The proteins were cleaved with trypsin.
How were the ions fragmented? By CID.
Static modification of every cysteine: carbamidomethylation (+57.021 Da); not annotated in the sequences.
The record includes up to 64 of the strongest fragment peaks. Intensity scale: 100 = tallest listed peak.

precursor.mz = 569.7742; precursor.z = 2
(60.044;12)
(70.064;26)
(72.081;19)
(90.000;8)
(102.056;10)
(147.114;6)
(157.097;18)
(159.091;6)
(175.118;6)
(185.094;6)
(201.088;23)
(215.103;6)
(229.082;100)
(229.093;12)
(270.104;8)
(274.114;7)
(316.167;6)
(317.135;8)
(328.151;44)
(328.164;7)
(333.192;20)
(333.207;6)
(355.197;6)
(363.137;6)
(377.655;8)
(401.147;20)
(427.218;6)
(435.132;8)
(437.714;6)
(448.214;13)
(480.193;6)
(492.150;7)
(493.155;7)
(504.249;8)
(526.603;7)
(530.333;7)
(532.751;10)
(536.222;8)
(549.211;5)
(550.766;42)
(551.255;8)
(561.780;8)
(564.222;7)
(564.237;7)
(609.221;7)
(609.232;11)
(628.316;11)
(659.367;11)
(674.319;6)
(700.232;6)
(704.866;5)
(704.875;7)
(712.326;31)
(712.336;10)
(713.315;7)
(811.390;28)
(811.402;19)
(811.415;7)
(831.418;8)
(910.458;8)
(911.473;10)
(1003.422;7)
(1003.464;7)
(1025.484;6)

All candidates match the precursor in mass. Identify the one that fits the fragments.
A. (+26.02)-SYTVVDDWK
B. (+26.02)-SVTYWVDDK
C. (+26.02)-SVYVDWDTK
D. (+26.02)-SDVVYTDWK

The answer is D, (+26.02)-SDVVYTDWK. Matching b and y ions: 4 for A, 2 for B, 2 for C and 10 for D.

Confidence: 0.85
Peak annotations:
147.114  y1
333.192  y2
448.214  y3
712.326  y5
811.402  y6
910.458  y7
1025.484  y8
229.082  b2
328.151  b3
427.218  b4
316.167  y2-NH3
504.249  y8-H2O^2+
201.088  a2
215.103  internal DV
60.044  immonium S
72.081  immonium V
159.091  immonium W